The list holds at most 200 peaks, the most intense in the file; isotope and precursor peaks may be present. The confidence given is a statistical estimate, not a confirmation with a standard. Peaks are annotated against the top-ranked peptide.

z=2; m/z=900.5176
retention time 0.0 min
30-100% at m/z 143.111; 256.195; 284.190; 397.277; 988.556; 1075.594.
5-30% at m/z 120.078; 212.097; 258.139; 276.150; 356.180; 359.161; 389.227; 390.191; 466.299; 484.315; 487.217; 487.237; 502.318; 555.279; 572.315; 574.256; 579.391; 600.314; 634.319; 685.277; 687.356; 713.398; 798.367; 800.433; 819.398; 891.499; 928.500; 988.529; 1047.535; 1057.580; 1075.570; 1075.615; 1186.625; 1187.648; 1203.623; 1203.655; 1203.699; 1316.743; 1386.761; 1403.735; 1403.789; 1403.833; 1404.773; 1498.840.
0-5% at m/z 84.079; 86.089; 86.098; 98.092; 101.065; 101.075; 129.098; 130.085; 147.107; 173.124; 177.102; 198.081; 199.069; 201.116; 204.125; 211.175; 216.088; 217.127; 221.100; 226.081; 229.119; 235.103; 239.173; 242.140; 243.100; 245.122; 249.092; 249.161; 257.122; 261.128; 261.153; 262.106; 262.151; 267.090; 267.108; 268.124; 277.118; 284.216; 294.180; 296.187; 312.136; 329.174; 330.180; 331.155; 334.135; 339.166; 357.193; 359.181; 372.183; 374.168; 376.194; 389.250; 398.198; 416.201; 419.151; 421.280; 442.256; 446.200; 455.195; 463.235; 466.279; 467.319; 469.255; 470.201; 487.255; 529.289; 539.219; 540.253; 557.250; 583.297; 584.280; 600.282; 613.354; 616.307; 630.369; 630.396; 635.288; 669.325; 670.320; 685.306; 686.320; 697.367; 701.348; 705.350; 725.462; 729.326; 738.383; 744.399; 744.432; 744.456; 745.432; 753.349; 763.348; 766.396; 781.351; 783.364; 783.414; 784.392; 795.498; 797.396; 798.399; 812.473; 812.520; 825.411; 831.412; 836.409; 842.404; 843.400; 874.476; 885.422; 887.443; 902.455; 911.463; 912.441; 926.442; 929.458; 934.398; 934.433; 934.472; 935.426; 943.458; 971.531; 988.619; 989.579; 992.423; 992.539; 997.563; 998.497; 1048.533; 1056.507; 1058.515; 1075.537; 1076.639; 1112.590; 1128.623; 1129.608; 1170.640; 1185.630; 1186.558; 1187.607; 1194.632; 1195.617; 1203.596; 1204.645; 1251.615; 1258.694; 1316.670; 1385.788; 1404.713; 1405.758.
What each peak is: immonium K-NH3 = 84.079, immonium L/I = 86.098, immonium F = 120.078, y1-NH3 = 130.085, a2 = 256.195, y2-H2O = 258.139, y2 = 276.150, b2 = 284.190, b3 = 397.277, int(SPFN) = 446.200, b4-H2O = 466.299, b4 = 484.315, y4 = 502.318, y9-H2O++ = 529.289, b5-H2O = 579.391, y5-NH3 = 613.354, y5 = 630.369, b6 = 725.462, y6 = 744.432, y6 13C = 745.432, b7 = 812.473, y7-NH3 = 874.476, y7 = 891.499, y8-NH3 = 971.531, y8 = 988.556, y9-H2O = 1057.580, y9 = 1075.570, b10 = 1170.640, y10-H2O = 1185.630, y10-NH3 = 1186.625, y10 = 1203.623, y11 = 1316.743, y12 = 1403.735, y13-H2O = 1498.840
Proposed sequence: [Carbamidomethyl]-ILLSLQSPFNQLIEK
Confidence in the match: 0.75
Could also be: none

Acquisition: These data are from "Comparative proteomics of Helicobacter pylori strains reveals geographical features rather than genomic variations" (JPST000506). Sample conditions: organism: Helicobacter pylori. Digestion was done with trypsin.